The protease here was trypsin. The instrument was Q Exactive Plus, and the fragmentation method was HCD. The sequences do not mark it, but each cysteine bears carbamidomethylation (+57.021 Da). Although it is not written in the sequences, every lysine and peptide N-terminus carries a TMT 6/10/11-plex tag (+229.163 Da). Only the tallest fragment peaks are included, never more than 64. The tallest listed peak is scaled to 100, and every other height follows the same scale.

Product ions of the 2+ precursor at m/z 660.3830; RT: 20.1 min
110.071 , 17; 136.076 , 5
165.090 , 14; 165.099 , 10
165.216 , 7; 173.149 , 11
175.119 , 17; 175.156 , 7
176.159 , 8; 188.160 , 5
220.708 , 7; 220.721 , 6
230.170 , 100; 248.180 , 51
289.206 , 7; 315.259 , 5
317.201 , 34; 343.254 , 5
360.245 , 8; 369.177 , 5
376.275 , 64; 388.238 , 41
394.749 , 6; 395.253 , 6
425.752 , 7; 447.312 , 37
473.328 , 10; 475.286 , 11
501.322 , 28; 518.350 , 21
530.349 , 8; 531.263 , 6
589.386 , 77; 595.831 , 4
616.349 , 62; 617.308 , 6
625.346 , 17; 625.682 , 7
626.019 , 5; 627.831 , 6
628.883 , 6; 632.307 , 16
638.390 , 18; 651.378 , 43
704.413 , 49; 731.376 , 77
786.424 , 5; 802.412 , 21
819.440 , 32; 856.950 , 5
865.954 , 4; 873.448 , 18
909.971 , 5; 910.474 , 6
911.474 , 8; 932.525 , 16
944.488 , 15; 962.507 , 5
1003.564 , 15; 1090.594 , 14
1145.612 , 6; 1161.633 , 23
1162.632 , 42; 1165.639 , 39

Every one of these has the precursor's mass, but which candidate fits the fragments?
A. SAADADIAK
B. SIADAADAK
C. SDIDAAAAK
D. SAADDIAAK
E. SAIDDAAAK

Which one? E, SAIDDAAAK. Matches among the b and y ions: 8 for A, 10 for B, 10 for C, 10 for D and 16 for E.

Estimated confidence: secure
Fragment annotation: 230.170 is tag ion; 289.206 is a1; 317.201 is b1; 360.245 is a2; 376.275 is y1; 388.238 is b2; 447.312 is y2; 473.328 is a3; 501.322 is b3; 518.350 is y3; 589.386 is y4; 616.349 is b4; 651.378 is p-H2O 2+; 704.413 is y5; 731.376 is b5; 802.412 is b6; 819.440 is y6; 873.448 is b7; 932.525 is y7; 944.488 is b8; 1003.564 is y8